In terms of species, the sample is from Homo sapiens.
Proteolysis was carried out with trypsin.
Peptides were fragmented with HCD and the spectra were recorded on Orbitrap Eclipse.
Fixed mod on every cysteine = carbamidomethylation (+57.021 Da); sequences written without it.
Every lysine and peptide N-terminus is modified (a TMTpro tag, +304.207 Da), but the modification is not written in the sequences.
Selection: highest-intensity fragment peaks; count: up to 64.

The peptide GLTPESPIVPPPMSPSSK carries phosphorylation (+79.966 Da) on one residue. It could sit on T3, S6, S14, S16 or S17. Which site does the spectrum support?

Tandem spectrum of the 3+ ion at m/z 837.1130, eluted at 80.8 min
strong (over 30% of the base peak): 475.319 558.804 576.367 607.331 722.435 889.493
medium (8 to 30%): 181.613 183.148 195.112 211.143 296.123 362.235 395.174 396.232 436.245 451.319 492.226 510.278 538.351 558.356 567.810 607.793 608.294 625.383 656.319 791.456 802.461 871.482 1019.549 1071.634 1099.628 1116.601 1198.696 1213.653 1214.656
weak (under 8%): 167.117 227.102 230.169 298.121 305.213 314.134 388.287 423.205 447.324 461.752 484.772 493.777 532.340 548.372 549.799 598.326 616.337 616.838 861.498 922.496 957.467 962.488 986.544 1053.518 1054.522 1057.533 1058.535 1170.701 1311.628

Answer: S14 (GLTPESPIVPPPMS(ph)PSSK). Modification at S14 explains y3 at 625.383 and y4 at 722.435; modification at S16 does not. Fits S14, not S17: y2 at 538.351, y3 at 625.383 and y4 at 722.435. Evidence: y8^2+ at 607.793, b6 at 889.493 and b8 at 1099.628. Fits S14. Does not fit S6.

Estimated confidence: 99%
Interpreted peaks: 167.12 is internal PP-CO, 183.15 is internal PI-CO, 195.11 is internal PP, 211.14 is internal PI, 227.10 is internal PE, 296.12 is internal PES-H2O, 305.21 is cleaved tag, 314.13 is internal PES, 362.24 is b1, 396.23 is y5-H3PO4^2+, 423.21 is internal PPPM, 447.32 is a2, 451.32 is y1, 461.75 is y6-H3PO4^2+, 475.32 is b2, 510.28 is y7-H3PO4^2+, 538.35 is y2, 548.37 is a3, 558.36 is b3-H2O, 558.80 is y8-H3PO4^2+, 576.37 is b3, 607.33 is y9-H3PO4^2+, 607.79 is y8^2+, 608.29 is y8^2+ isotope, 625.38 is y3, 656.32 is y9^2+, 722.44 is y4, 791.46 is y5-H3PO4, 802.46 is b5, 861.50 is a6, 871.48 is b6-H2O, 889.49 is b6, 922.50 is y6-H3PO4, 986.54 is b7, 1019.55 is y7-H3PO4, 1071.63 is a8, 1099.63 is b8, 1116.60 is y8-H3PO4, 1170.70 is a9, 1198.70 is b9, 1213.65 is y9-H3PO4, 1214.66 is y9-H3PO4 isotope, 1311.63 is y9